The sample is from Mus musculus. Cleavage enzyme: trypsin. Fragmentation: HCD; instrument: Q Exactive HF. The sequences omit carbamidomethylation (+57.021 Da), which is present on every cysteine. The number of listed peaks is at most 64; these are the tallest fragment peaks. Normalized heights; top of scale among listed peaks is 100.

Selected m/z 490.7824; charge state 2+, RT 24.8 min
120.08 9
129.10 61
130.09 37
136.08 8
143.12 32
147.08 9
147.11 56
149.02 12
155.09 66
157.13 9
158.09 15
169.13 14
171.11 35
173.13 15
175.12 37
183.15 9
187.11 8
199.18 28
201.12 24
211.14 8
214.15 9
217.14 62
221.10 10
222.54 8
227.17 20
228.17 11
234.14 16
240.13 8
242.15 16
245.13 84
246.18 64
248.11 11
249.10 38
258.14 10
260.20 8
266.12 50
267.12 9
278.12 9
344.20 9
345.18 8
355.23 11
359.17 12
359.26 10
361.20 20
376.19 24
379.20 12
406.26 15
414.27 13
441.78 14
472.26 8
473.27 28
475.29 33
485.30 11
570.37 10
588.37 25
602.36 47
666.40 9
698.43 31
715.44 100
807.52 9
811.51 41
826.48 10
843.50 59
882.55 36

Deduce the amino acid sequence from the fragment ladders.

In neutral form, the 2+ precursor at m/z 490.7824 has a mass of 979.550 Da.

The y-ion series, read from the C-terminus, with a start of 19.018 (water plus a proton):
y1 175.12: +156.10 = R
y? 376.19: +201.07 = tentatively N + S, order unknown
y? 602.36: +226.17 = maybe L/I + L/I
y? 715.44: +113.08 = L/I
y? 843.50: +128.06 = Q
Difference between MH+ and the last y ion: 137.06 = H

Reading from the N-terminal end, the b series starts at a proton (1.007):
b2 266.12: +265.11 = tentatively H + Q, order unknown
b3 379.20: +113.08 = L/I

These steps get as far as HQL[gap 226.17][gap 201.07]R, leaving the gaps open. Each L may be isoleucine.

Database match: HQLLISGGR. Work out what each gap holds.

- LI: calculated 226.168, observed 226.17
- SGG: calculated 201.075, observed 201.07
The peptide's calculated mass is 979.556 Da.

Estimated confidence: 99%
Annotation: 715.44 y7; 843.50 y8; 266.12 b2; 602.36 y6; 249.10 b2-17; 175.12 y1; 376.19 y4; 361.20 b3-18; 158.09 y1-17; 359.17 y4-17; 379.20 b3; 248.11 b2-18; 355.23 int(QLL); 826.48 y8-17; 258.14 int(ISG); 240.13 int(ISG-18)